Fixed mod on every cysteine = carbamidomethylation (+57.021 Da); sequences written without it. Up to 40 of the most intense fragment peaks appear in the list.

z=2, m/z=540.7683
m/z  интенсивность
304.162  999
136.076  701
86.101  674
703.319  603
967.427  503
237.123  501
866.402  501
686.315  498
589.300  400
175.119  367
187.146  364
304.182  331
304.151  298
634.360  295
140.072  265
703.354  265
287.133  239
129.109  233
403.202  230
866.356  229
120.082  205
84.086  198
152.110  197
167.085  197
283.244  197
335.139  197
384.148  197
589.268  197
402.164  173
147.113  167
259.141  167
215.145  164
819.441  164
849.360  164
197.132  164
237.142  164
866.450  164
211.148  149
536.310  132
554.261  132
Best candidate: LTYNGLDER
Confidence: 0.99
Other possibilities: none
PTMs: none
Elemental formula: C46H73N13O17
Theoretical neutral mass: 1079.5247 Da
Share of listed intensity explained: 48%
Bonds covered: 6 of 8
Source protein: Flagellar L-ring protein (flgH, O25092)
Taxon: Helicobacter pylori
Measured neutral mass: 1079.522 Da
Peak annotations: y2 = 304.16, imm. Y = 136.08, y8 = 967.43, y7 = 866.40, y6-NH3 = 686.32, y5 = 589.30, y1 = 175.12, a2 = 187.15, y6 = 703.35, y2-NH3 = 287.13, YNG internal = 335.14, y3-NH3 = 402.16, b2 = 215.15, y7-NH3 = 849.36, b2-H2O = 197.13

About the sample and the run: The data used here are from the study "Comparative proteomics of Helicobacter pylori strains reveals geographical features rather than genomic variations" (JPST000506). Conditions of this sample: organism: Helicobacter pylori. The digest was prepared with trypsin.